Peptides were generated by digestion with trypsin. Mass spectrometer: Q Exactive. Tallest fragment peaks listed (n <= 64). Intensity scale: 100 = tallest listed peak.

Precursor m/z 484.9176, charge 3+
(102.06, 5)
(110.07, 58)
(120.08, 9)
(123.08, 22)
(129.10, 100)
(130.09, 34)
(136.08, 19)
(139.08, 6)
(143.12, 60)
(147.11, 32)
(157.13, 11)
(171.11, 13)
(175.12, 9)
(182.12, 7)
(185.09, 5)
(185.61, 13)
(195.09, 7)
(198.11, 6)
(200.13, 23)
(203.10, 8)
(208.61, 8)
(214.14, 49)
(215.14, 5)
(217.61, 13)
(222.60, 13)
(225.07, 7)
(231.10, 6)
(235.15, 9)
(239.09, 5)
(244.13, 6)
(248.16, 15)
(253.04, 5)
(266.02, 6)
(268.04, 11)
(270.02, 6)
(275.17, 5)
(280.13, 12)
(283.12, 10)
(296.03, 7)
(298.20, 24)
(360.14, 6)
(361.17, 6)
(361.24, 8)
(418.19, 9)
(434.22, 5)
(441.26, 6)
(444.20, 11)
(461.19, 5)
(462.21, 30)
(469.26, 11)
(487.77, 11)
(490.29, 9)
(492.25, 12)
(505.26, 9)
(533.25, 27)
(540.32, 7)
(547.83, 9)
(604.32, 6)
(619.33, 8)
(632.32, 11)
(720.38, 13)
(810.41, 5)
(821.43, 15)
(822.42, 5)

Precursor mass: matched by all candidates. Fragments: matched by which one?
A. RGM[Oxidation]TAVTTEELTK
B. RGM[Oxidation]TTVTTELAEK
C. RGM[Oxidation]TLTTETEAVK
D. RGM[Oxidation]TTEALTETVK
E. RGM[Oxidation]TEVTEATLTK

Chosen: A (RGM[Oxidation]TAVTTEELTK). Matched b and y ions: 11 for A, 3 for B, 3 for C, 3 for D and 5 for E.

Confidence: near certain
Identified fragments: 147.11: y1; 248.16: y2; 361.24: y3; 490.29: y4; 619.33: y5; 720.38: y6; 821.43: y7; 361.17: b3; 462.21: b4; 533.25: b5; 632.32: b6; 129.10: y1-H2O; 130.09: y1-NH3; 444.20: b4-H2O; 222.60: b4-H2O^2; 469.26: b5-CH4SO; 434.22: a4; 505.26: a5; 604.32: a6; 360.14: internal-TEE; 461.19: internal-TTEE; 102.06: imm(E)